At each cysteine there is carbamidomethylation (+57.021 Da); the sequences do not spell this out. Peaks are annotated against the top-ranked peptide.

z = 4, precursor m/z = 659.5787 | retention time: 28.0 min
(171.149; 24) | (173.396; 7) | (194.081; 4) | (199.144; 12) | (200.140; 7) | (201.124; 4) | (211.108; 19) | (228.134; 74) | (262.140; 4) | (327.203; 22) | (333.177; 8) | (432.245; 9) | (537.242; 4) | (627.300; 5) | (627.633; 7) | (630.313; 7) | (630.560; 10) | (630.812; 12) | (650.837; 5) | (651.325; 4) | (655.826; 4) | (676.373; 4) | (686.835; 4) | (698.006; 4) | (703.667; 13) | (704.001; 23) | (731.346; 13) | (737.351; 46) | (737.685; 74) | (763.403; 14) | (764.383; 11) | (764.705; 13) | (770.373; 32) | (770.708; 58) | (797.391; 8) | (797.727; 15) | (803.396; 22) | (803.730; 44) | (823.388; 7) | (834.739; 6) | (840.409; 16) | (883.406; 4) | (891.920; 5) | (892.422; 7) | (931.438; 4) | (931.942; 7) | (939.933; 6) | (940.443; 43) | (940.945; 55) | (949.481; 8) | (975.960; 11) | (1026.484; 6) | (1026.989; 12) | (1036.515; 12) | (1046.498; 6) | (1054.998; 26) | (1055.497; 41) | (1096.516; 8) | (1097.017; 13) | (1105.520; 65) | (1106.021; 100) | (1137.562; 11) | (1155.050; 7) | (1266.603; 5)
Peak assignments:
* 171.149 = internal-VV-CO
* 199.144 = internal-VV
* 200.140 = a(2)
* 201.124 = internal-VT
* 211.108 = b(2)-NH3
* 228.134 = b(2)
* 262.140 = y(2)
* 327.203 = b(3)
* 333.177 = y(3)
* 432.245 = y(4)
* 627.300 = y(17)³⁺
* 627.633 = y(17)³⁺ isotope
* 676.373 = y(6)
* 703.667 = y(20)³⁺
* 704.001 = y(20)³⁺ isotope
* 737.351 = y(21)³⁺
* 737.685 = y(21)³⁺ isotope
* 763.403 = y(7)
* 770.373 = y(22)³⁺
* 770.708 = y(22)³⁺ isotope
* 803.396 = y(23)³⁺
* 803.730 = y(23)³⁺ isotope
* 823.388 = y(15)²⁺
* 883.406 = y(16)-NH3²⁺
* 891.920 = y(16)²⁺
* 892.422 = y(16)²⁺ isotope
* 931.438 = y(17)-H2O²⁺
* 931.942 = y(17)-H2O²⁺ isotope
* 940.443 = y(17)²⁺
* 940.945 = y(17)²⁺ isotope
* 949.481 = y(8)
* 975.960 = y(18)²⁺
* 1026.484 = y(19)²⁺
* 1026.989 = y(19)²⁺ isotope
* 1036.515 = y(9)
* 1054.998 = y(20)²⁺
* 1055.497 = y(20)²⁺ isotope
* 1096.516 = y(21)-H2O²⁺
* 1097.017 = y(21)-H2O²⁺ isotope
* 1105.520 = y(21)²⁺
* 1106.021 = y(21)²⁺ isotope
* 1137.562 = y(10)
* 1155.050 = y(22)²⁺
* 1266.603 = y(11)
Sequence: VQVVTGTAPHGQGHETSWSMIVADK - 0.99
Modified residues: none
Elemental formula: C114H179N33O37S
Precursor error: -0.1 ppm
Explained intensity: 86%
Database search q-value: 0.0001
From protein: Carbon monoxide dehydrogenase large chain (cutL1, A0A0D8FW69)
Location: 501-525
Organism: Ferrimicrobium acidiphilum

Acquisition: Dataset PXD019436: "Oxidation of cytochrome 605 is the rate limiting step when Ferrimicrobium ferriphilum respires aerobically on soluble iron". The sample comes from Ferrimicrobium acidiphilum DSM 19497. The sample: run type: fraction series; strain: DSM 19497; material: cells; fraction: basic reverse phase fraction 10. Protease: trypsin. Spectra were recorded on Orbitrap Fusion using HCD fragmentation.